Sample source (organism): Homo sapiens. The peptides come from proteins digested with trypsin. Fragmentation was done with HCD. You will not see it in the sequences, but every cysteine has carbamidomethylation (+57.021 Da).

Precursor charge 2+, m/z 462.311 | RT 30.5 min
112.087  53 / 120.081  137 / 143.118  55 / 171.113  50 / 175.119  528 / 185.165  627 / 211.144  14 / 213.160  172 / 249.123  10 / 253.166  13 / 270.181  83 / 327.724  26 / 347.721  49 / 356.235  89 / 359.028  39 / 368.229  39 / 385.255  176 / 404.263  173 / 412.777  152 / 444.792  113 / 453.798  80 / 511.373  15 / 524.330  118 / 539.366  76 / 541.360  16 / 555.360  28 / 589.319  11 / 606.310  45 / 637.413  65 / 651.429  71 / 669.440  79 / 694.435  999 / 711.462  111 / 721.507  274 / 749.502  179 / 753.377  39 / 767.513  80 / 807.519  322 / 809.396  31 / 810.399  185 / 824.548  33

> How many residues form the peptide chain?
Residues: 8.

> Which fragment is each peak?
175.12: y1 +R
385.26: y3 +PI
541.36: y4 +R
327.72: y5^2 +I
711.46: y6 +G
356.24: y6^2
824.55: y7 +L
412.78: y7^2
213.16: b2 +VL
270.18: b3 +G
539.37: b5 +IR
749.50: b7 +PI
368.23: y3-NH3
524.33: y4-NH3
637.41: y5-NH3
694.44: y6-NH3
347.72: y6-NH3^2
807.52: y7-NH3
404.26: y7-NH3^2
185.17: a2
511.37: a5
721.51: a7
453.80: precursor-NH3^2
143.12: internal LG-CO
171.11: internal LG
211.14: internal PI
112.09: imm. R-NH3

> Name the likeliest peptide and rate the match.
VLGIRPIR
Reliability: almost certain, 99%

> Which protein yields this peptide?
Regulator of nonsense transcripts 1 (UPF1, Q92900), residues 701 to 708.

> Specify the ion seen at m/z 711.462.
The ion observed at m/z 711.462 is y6. It represents the last 6 residues (GIRPIR), charge 1+.

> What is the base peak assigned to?
m/z: 694.435 | Ion: y6-NH3 | Description: the last 6 residues (GIRPIR), charge 1+ after loss of ammonia

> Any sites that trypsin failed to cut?
It has none.